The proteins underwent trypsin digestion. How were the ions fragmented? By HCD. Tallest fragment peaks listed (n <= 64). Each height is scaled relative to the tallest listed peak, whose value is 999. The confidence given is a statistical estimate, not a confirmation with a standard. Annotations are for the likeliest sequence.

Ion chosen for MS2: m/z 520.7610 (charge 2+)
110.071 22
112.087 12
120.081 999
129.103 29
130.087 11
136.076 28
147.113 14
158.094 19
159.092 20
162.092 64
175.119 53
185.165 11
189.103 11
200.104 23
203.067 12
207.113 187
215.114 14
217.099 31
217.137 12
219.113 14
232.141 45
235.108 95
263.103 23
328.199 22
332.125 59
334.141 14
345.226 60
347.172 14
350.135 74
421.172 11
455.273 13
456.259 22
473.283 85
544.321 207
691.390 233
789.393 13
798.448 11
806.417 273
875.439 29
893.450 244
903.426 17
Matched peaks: 175.119 = y1 | 232.141 = y2 | 345.226 = y3 | 473.283 = y4 | 544.321 = y5 | 691.390 = y6 | 806.417 = y7 | 893.450 = y8 | 235.108 = b2 | 350.135 = b3 | 158.094 = y1-NH3 | 215.114 = y2-NH3 | 328.199 = y3-NH3 | 455.273 = y4-H2O | 456.259 = y4-NH3 | 789.393 = y7-NH3 | 875.439 = y8-H2O | 217.099 = b2-H2O | 332.125 = b3-H2O | 207.113 = a2 | 200.104 = AQ internal | 203.067 = SD internal | 219.113 = FA internal | 263.103 = DF internal | 334.141 = DFA internal | 347.172 = FAQ internal | 421.172 = SDFA internal | 112.087 = immonium R-NH3 | 120.081 = immonium F
Interpretation: FSDFAQLGR
P(correct): 0.99
Mods: none; Theoretical neutral mass: 1039.5087 Da; Precursor error: -1.2 ppm; Share of listed intensity explained: 92%; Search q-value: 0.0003; Neutral mass: 1039.507 Da; Residues whose order the peaks leave open: none